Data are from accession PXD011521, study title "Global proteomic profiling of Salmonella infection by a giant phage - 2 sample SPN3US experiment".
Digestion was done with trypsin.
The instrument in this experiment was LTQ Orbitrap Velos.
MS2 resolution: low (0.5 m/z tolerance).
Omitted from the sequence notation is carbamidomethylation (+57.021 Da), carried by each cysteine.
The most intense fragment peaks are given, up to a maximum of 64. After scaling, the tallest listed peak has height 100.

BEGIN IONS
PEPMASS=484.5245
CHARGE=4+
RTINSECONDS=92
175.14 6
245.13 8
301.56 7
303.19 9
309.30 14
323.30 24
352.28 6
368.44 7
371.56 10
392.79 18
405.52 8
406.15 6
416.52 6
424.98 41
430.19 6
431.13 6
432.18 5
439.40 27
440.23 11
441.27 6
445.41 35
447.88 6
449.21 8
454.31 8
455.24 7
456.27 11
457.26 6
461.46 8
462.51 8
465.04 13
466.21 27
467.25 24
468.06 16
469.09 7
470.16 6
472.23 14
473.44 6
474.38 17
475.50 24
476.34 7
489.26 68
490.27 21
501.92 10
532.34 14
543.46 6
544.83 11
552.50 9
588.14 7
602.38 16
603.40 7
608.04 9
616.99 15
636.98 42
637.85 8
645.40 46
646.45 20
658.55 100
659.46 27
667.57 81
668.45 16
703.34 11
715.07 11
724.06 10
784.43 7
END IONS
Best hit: LAHPIIPFITETIWQR
ID confidence: firm, 99%
Close rivals: none close
Modified residues: none
Formula: C93H143N23O22
Precursor error: -4.6 ppm
Share of listed intensity explained: 56%
Backbone bonds with an ion: 10 of 15
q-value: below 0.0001
Stretches of unproven order: L1-I5, P7-F8
Fragment matches: 175.14: y1 | 245.13: y3++ | 303.19: y2 | 323.30: b6++ | 352.28: y5++ | 445.41: b8++ | 472.23: y3-NH3 | 489.26: y3 | 490.27: y3 13C | 501.92: b9++ | 532.34: b5 | 552.50: b10++ | 602.38: y4 | 603.40: y4 13C | 608.04: b11-H2O++ or y15+++ | 616.99: b11++ | 636.98: y10-H2O++ | 645.40: b6 | 646.45: b6 13C | 658.55: b12-H2O++ | 667.57: b12++ | 703.34: y5 | 715.07: b13-H2O++ | 724.06: b13++